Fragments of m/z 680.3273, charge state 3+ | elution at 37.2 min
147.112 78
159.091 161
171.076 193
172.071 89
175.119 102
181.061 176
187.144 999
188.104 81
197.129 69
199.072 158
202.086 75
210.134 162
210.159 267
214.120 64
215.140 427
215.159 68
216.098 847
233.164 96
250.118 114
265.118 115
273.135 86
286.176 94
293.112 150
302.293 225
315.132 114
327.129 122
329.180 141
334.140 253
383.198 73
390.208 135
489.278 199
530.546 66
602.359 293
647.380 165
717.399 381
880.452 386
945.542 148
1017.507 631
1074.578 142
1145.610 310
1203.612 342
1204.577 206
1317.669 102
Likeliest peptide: TNYESQLWHYDIVTNR (prob. 99%)
Molecular formula: C91H131N25O29; Monoisotopic mass: 2037.9545 Da; Mass error: +2.8 ppm; Matched intensity: 45%; Precursor neutral mass: 2037.960 Da; Residues the ladder does not order: T1-N2, Y3-L7, T14-N15
Fragment matches:
147.112 78 ?
159.091 161 immonium W
171.076 193 ?
172.071 89 ?
175.119 102 y1
181.061 176 ?
187.144 999 ?
188.104 81 a2
197.129 69 ?
199.072 158 b2-NH3
202.086 75 ?
210.134 162 ?
210.159 267 ?
214.120 64 ?
215.140 427 ?
215.159 68 ?
216.098 847 b2
233.164 96 ?
250.118 114 ?
265.118 115 int YE-CO
273.135 86 ?
286.176 94 ?
293.112 150 int YE
302.293 225 ?
315.132 114 ?
327.129 122 ?
329.180 141 int SQL
334.140 253 ?
383.198 73 ?
390.208 135 y3
489.278 199 y4
530.546 66 ?
602.359 293 y5
647.380 165 ?
717.399 381 y6
880.452 386 y7
945.542 148 ?
1017.507 631 y8
1074.578 142 ?
1145.610 310 ?
1203.612 342 y9
1204.577 206 ?
1317.669 102 ?

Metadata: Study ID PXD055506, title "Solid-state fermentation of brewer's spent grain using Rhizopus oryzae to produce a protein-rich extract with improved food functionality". Organisms in this study: Hordeum vulgare and Rhizopus arrhizus. Proteins extracted in iST PreOmics Lyse buffer with focused ultrasonication, digested with the iST PreOmics kit; LC-MS/MS on a Q Exactive HF. Sample conditions: treatment: solid-state fermentation with Rhizopus oryzae; material: brewer's spent grain. Digestion protease: trypsin. MS2 spectra: HCD, acquired on Q Exactive HF.